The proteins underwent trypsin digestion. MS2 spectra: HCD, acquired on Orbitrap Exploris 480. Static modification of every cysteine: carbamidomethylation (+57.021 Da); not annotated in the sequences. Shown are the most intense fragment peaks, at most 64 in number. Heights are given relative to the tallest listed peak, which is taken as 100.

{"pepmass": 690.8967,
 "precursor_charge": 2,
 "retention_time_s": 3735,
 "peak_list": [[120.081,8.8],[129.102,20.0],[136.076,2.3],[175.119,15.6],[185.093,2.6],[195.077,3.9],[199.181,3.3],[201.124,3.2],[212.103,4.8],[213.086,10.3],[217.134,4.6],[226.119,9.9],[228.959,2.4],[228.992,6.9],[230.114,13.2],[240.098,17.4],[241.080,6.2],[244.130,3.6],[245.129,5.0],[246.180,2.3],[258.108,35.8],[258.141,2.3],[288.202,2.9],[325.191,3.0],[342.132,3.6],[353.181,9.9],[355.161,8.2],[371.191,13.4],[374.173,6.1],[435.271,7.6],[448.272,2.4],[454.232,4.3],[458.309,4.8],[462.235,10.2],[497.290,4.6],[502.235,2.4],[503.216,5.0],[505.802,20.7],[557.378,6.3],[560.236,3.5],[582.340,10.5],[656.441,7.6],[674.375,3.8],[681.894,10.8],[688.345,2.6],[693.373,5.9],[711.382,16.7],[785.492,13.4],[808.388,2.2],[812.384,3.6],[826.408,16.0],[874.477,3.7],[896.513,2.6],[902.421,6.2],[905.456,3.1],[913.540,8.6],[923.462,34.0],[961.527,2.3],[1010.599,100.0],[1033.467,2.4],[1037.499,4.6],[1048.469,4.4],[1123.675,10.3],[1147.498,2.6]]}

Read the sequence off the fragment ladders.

Taking the precursor at m/z 690.8967 with its charge of 2+, we get a neutral mass of 1379.779 Da.

The y ladder begins at 19.018 (water plus a proton) and is read from the C-terminus:
y1 175.119: +156.101 = R
y2 288.202: +113.083 = L/I
y4 458.309: +170.107 = a gap that fits A + V, or G + L/I (order open)
y5 557.378: +99.069 = V
y6 656.441: +99.063 = V
y7 785.492: +129.051 = E
y8 913.540: +128.048 = Q
y9 1010.599: +97.059 = P
y10 1123.675: +113.076 = L/I
From: last y ion; to: whole peptide (MH+); difference: 257.11 = a gap that fits A + W, or E + Q (order open)

b series, read from the N-terminus, beginning at a proton (1.007):
b2 258.108: +257.101 = a gap that fits A + W, or C(+57.02) + P, or E + Q (order open)
b3 371.191: +113.083 = L/I

The steps fix <gap 257.101>LPQEVV<gap 170.107>LR, where a mass stands for residues that they leave open. L stands for leucine or isoleucine, which have the same mass.

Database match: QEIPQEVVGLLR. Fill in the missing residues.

The gap of 257.101 is QE, calculated 257.101.
The gap of 170.107 is GL, calculated 170.106.
Peptide mass: 1379.777 Da (calculated).

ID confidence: almost certain, 99%
Fragment annotation: 175.119 is y1, 226.119 is internal-PQ, 230.114 is a2, 240.098 is b2-H2O, 241.080 is b2-NH3, 258.108 is b2, 288.202 is y2, 353.181 is b3-H2O, 355.161 is internal-PQE, 371.191 is b3, 448.272 is y8-H2O++, 454.232 is internal-PQEV, 458.309 is y4, 497.290 is y9-NH3++, 505.802 is y9++, 557.378 is y5, 656.441 is y6, 681.894 is precursor-H2O++, 785.492 is y7, 896.513 is y8-NH3, 913.540 is y8, 1010.599 is y9, 1123.675 is y10